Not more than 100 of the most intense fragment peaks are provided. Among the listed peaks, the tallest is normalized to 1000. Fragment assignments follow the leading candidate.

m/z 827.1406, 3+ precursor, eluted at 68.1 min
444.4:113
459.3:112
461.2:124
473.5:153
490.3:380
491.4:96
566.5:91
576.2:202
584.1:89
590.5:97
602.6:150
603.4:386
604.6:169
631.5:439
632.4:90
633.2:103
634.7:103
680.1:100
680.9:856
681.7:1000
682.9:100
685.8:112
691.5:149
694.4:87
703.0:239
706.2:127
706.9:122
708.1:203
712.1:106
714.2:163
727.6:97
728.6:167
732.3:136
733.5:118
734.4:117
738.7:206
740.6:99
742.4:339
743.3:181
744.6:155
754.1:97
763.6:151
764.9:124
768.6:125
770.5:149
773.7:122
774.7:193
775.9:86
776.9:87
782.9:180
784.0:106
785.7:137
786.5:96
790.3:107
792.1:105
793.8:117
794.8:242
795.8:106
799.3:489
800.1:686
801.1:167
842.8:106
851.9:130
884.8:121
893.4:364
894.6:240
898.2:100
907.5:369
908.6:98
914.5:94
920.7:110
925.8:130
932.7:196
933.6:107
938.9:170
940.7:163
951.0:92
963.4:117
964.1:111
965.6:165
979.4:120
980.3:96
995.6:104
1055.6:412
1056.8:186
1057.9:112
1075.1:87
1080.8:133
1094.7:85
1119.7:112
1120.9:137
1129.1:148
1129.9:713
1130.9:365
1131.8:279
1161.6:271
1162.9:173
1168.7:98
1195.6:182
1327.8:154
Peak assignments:
490.3 → y(3) +GGK(tmt)
603.4 → y(4) +I
732.3 → y(5) +E
932.7 → y(7) +LS
680.9 → y(9)++ +K(tmt)A
851.9 → y(12)++ +ILD
1075.1 → y(16)++
459.3 → b(2) +(tmt)-TQ
631.5 → b(4) +GD
1119.7 → b(8)
774.7 → b(10)++ +K(tmt)A
995.6 → b(14)++
491.4 → y(3) isotope
604.6 → y(4) isotope
632.4 → b(4) isotope
933.6 → y(7) isotope
Putative IDs:
1. (tmt)-TQGDM(ox)ILDK(tmt)ALSEIGGK(tmt) 99%
Modified residues: a TMT 6/10/11-plex tag on the N-terminus, oxidation on M5, a TMT 6/10/11-plex tag on K9 and a TMT 6/10/11-plex tag on K17 | Elemental formula: C99[13C]12H190N23[15N]3O34S | Calculated mass: 2478.3972 Da | Precursor error: +1.1 ppm | Explained intensity: 19% | Cleavages seen: 9 of 16 | Taxon: Pelagomonas calceolata | Stretches of unproven order: G3-D4, I6-D8, K9-A10, L11-S12, G15-K17

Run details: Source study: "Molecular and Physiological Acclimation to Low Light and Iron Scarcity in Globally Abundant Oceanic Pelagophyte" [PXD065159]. Sampled organism(s): Pelagomonas calceolata. The study examines how the marine pelagophyte Pelagomonas calceolata acclimates to combined iron and light limitation. Cultures grown at high or low light and iron replete, deplete, or iron-resupplied were sampled at day and night for TMT-labelled proteomics, pooled into five TMT 10-plex sets with internal reference channels and fractionated by high-pH chromatography. Digested with trypsin. Fragmentation by CID; spectra measured on LTQ Orbitrap Velos. Fragment tolerance: 0.5 m/z.